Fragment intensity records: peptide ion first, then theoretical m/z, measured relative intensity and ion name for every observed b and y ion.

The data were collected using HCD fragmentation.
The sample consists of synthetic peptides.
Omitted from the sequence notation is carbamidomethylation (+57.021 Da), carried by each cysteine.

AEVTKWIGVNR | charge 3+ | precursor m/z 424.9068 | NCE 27
(175.119;5) "y1"|(201.087;61) "b2"|(289.162;11) "y2"|(300.155;3) "b3"|(358.192;1) "b6²⁺"|
(388.230;10) "y3"|(436.759;39) "y7²⁺"|(445.252;100) "y4"|(487.283;39) "y8²⁺"|(529.298;6) "b5"|
(536.817;72) "y9²⁺"|(558.336;52) "y5"|(601.338;19) "y10²⁺"|(715.377;13) "b6"|(744.415;77) "y6"|
(872.510;12) "y7"|(973.558;4) "y8"

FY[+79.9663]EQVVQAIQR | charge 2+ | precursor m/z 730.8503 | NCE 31
(175.119;12) "y1"|(303.178;16) "y2"|(391.105;70) "b2"|(416.262;13) "y3"|(487.299;30) "y4"|
(520.148;38) "b3"|(615.357;59) "y5"|(648.207;36) "b4"|(714.426;100) "y6"|(747.275;17) "b5"|
(813.494;48) "y7"|(846.343;4) "b6"|(941.553;33) "y8"|(1045.439;1) "b8"|(1070.595;46) "y9"|
(1313.625;6) "y10"

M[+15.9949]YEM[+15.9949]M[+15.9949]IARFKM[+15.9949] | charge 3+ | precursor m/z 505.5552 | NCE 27
(166.053;27) "y1"|(294.148;9) "y2"|(311.106;14) "b2"|(334.681;9) "y5²⁺"|(391.223;14) "y6²⁺"|
(440.149;9) "b3"|(464.741;23) "y7²⁺"|(538.258;50) "y8²⁺"|(597.318;9) "y4"|(602.780;100) "y9²⁺"|
(668.355;23) "y5"|(675.306;9) "b10²⁺"|(684.311;59) "y10²⁺"|(781.439;9) "y6"

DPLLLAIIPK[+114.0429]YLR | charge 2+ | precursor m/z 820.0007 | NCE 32
(175.119;3) "y1"|(213.087;13) "b2"|(288.203;1) "y2"|(326.171;94) "b3"|(439.255;58) "b4"|
(451.266;2) "y3"|(452.274;1) "y6²⁺"|(552.339;36) "b5"|(623.376;49) "b6"|(693.404;2) "y4"|
(736.460;18) "b7"|(790.457;73) "y5"|(849.544;3) "b8"|(903.541;53) "y6"|(1016.625;64) "y7"|
(1087.662;100) "y8"|(1200.746;89) "y9"|(1313.830;21) "y10"|(1426.914;3) "y11"

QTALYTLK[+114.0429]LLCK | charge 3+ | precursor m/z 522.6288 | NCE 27
(147.113;31) "y1"|(230.114;9) "b2"|(267.159;3) "y4²⁺"|(301.151;4) "b3"|(307.143;66) "y2"|
(388.228;53) "y5²⁺"|(414.235;10) "b4"|(420.228;63) "y3"|(444.770;48) "y6²⁺"|(495.294;45) "y7²⁺"|
(517.287;30) "b8²⁺"|(533.312;100) "y4"|(576.826;76) "y8²⁺"|(633.368;17) "y9²⁺"|(668.886;16) "y10²⁺"|
(678.346;9) "b6"|(710.387;5) "b11²⁺"|(719.410;5) "y11²⁺"|(775.449;100) "y5"|(791.430;7) "b7"|
(888.534;28) "y6"|(989.581;29) "y7"|(1152.645;9) "y8"

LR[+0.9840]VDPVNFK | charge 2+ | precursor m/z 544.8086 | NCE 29
(147.113;6) "y1"|(254.150;40) "y4²⁺"|(271.176;24) "b2"|(294.181;5) "y2"|(302.676;2) "y5²⁺"|
(370.245;5) "b3"|(408.224;10) "y3"|(409.724;4) "y7²⁺"|(488.267;1) "y8²⁺"|(604.345;63) "y5"|
(719.372;38) "y6"|(818.441;100) "y7"

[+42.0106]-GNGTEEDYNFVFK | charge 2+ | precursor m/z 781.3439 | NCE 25
(147.113;54) "y1"|(214.082;29) "b2"|(271.104;56) "b3"|(294.181;100) "y2"|(372.151;48) "b4"|
(393.250;41) "y3"|(540.318;23) "y4"|(654.361;30) "y5"|(817.424;42) "y6"|(932.451;79) "y7"|
(1061.494;81) "y8"|(1169.438;28) "b10"|(1190.536;81) "y9"|(1291.584;23) "y10"

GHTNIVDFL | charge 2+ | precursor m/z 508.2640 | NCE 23
(132.102;30) "y1"|(195.088;2) "b2"|(279.170;36) "y2"|(296.135;2) "b3"|(311.669;7) "b6²⁺"|
(369.182;13) "b7²⁺"|(394.197;7) "y3"|(410.178;3) "b4"|(442.717;6) "b8²⁺"|(493.266;2) "y4"|
(523.262;29) "b5"|(622.331;32) "b6"|(737.358;100) "b7"|(884.426;49) "b8"

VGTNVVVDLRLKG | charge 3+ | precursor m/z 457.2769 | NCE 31
(157.097;26) "b2"|(204.134;8) "y2"|(258.145;7) "b3"|(293.705;85) "y5²⁺"|(317.218;4) "y3"|
(351.219;9) "y6²⁺"|(372.188;44) "b4"|(400.753;30) "y7²⁺"|(450.287;45) "y8²⁺"|(471.256;24) "b5"|
(473.319;10) "y4"|(499.821;21) "y9²⁺"|(556.843;18) "y10²⁺"|(570.325;5) "b6"|(586.404;59) "y5"|
(607.367;13) "y11²⁺"|(635.878;47) "y12²⁺"|(701.430;66) "y6"|(800.499;100) "y7"|(899.567;81) "y8"|
(998.636;10) "y9"|(1112.679;2) "y10"

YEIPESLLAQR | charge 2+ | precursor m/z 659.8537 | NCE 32
(175.119;3) "y1"|(293.113;82) "b2"|(303.178;1) "y2"|(374.215;5) "y3"|(406.197;3) "b3"|
(457.259;31) "y8²⁺"|(487.299;6) "y4"|(513.801;6) "y9²⁺"|(600.383;3) "y5"|(687.415;16) "y6"|
(816.457;8) "y7"|(913.510;100) "y8"|(1026.594;9) "y9"|(1155.637;1) "y10"

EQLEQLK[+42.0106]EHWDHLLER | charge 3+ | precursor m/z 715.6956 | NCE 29
(175.119;14) "y1"|(258.108;42) "b2"|(304.162;7) "y2"|(334.198;4) "y5²⁺"|(371.193;15) "b3"|
(417.246;7) "y3"|(484.751;7) "y7²⁺"|(530.330;6) "y4"|(553.281;17) "y8²⁺"|(617.802;15) "y9²⁺"|
(667.389;23) "y5"|(702.855;69) "y10²⁺"|(759.397;71) "y11²⁺"|(782.416;11) "y6"|(823.426;47) "y12²⁺"|
(887.947;77) "y13²⁺"|(944.489;100) "y14²⁺"|(968.495;15) "y7"|(1105.554;11) "y8"|(1234.596;8) "y9"|
(1404.702;2) "y10"